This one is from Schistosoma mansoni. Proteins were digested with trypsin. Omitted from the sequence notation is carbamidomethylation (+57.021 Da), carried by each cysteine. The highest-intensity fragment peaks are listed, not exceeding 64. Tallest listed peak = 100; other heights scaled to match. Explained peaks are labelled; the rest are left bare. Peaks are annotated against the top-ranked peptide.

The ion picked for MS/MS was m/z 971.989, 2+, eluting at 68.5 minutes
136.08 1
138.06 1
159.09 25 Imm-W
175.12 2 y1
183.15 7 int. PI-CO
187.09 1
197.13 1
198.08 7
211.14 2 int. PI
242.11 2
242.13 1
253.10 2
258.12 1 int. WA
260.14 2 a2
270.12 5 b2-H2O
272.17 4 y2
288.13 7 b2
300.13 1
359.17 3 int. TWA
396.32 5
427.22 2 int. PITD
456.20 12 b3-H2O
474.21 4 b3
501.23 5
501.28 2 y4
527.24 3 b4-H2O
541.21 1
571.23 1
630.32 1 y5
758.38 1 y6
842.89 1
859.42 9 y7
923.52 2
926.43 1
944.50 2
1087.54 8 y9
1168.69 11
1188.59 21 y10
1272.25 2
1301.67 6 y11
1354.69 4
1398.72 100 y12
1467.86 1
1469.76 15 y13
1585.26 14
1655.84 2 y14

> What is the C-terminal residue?
Arginine [R].

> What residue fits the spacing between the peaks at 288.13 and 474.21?
The two peaks differ by 186.08; this matches tryptophan (W), residue mass 186.08.

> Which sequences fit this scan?
WTWAPITDLTQEQTPR, very strong

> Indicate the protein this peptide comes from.
Titin (A0A5K4F423), residues 949 to 964.

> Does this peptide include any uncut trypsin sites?
There are none.

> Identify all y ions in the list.
y1, y2, y4, y5, y6, y7, y9, y10, y11, y12, y13 and y14.